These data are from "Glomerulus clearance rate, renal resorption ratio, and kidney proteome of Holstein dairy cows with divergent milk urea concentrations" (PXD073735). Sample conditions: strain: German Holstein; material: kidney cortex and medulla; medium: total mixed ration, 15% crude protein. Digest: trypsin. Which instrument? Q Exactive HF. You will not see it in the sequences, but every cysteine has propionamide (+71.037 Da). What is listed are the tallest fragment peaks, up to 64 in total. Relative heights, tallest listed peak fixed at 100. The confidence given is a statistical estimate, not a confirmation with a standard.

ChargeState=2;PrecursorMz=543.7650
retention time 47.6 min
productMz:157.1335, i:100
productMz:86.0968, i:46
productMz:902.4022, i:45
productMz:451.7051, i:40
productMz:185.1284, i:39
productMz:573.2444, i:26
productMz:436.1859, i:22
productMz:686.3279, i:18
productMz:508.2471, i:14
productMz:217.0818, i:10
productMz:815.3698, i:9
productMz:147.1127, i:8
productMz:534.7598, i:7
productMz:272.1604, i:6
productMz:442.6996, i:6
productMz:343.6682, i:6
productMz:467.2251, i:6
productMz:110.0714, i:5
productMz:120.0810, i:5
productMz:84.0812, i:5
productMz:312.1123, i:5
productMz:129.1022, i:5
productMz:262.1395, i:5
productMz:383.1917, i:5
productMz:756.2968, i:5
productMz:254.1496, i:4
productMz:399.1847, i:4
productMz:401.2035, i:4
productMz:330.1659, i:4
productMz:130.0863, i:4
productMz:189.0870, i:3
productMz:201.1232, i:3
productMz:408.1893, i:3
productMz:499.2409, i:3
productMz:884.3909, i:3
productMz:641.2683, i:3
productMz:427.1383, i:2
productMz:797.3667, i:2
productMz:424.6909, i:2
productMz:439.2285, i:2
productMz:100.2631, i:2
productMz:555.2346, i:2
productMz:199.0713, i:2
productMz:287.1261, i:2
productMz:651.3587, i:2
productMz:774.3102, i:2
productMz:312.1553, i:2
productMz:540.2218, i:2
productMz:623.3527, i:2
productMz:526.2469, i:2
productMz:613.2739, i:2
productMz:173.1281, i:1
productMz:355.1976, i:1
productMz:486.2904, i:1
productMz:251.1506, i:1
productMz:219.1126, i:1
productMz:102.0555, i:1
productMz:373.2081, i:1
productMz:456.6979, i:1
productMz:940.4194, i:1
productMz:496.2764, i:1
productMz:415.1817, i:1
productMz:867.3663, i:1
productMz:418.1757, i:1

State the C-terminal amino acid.
Lysine, i.e. K.

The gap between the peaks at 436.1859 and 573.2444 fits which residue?
Here the gap is 137.0585, a match for histidine (H) with its residue mass of 137.0589.

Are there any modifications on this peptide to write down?
No, none to report.

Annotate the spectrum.
84.0812 immonium K-NH3; 86.0968 immonium L/I; 102.0555 immonium E; 110.0714 immonium H; 129.1022 y1-H2O; 130.0863 y1-NH3; 147.1127 y1; 157.1335 a2; 173.1281 LS-CO internal; 185.1284 b2; 189.0870 SE-CO internal; 199.0713 SE-H2O internal; 201.1232 LS internal; 217.0818 SE internal; 251.1506 LH internal; 254.1496 b3-H2O; 262.1395 y2; 272.1604 b3; 287.1261 y4++; 312.1123 HC internal; 312.1553 LSE-H2O internal; 330.1659 LSE internal; 343.6682 y5++; 373.2081 a4; 383.1917 b4-H2O; 399.1847 y6-H2O++; 401.2035 b4; 408.1893 y6++; 418.1757 y3-H2O; 427.1383 HCD internal; 436.1859 y3; 442.6996 y7-H2O++; 451.7051 y7++; 467.2251 SELH internal; 496.2764 b5-H2O; 499.2409 y8-H2O++; 508.2471 y8++; 534.7598 parent-H2O++; 540.2218 LHCD internal; 555.2346 y4-H2O; 573.2444 y4; 686.3279 y5; 797.3667 y6-H2O; 815.3698 y6; 884.3909 y7-H2O; 902.4022 y7; 940.4194 b8

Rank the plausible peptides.
ALSELHCDK - confident, 99%

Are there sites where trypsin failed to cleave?
It has none.